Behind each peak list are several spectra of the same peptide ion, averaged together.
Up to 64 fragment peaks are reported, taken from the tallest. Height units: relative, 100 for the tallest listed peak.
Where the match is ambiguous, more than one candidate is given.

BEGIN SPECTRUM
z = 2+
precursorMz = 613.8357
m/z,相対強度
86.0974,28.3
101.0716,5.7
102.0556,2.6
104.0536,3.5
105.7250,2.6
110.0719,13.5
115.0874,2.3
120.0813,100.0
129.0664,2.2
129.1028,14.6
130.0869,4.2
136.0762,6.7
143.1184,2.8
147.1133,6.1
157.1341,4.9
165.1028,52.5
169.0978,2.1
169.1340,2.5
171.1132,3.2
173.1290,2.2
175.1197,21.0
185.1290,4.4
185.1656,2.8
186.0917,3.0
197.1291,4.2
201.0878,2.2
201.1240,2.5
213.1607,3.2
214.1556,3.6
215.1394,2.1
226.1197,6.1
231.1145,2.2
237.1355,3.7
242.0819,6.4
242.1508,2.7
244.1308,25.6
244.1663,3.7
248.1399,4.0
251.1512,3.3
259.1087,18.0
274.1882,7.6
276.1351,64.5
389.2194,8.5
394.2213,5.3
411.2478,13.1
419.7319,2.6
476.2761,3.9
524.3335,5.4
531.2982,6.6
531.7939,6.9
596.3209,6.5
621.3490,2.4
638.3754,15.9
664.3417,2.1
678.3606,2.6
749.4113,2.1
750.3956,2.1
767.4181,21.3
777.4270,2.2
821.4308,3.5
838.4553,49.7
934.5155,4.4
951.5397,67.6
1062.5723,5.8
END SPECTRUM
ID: FQLAENIHVR - high
Elemental formula: C55H87N17O15
Calculated monoisotopic mass: 1225.6568 Da
Share of listed intensity explained: 74%
Protein match: Small heat shock protein IbpA (ibpA, P0C054)
Labelled peaks:
m/z 86.0974: imm L/I
m/z 101.0716: imm Q
m/z 102.0556: imm E
m/z 110.0719: imm H
m/z 120.0813: imm F
m/z 157.1341: int. LA-CO
m/z 175.1197: y1
m/z 185.1290: int. LA
m/z 201.0878: int. AE
m/z 214.1556: int. QL-CO
m/z 237.1355: int. HV
m/z 242.1508: int. QL
m/z 248.1399: a2
m/z 251.1512: int. IH
m/z 259.1087: b2-NH3
m/z 274.1882: y2
m/z 276.1351: b2
m/z 389.2194: b3
m/z 394.2213: y3-NH3
m/z 411.2478: y3
m/z 419.7319: y7 2+
m/z 476.2761: y8 2+
m/z 524.3335: y4
m/z 531.2982: y9-H2O 2+
m/z 531.7939: y9-NH3 2+
m/z 621.3490: y5-NH3
m/z 638.3754: y5
m/z 749.4113: y6-H2O
m/z 750.3956: y6-NH3
m/z 767.4181: y6
m/z 821.4308: y7-NH3
m/z 838.4553: y7
m/z 934.5155: y8-NH3
m/z 951.5397: y8
m/z 1062.5723: y9-NH3

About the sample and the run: Derived from Escherichia coli. Which fragmentation method? HCD.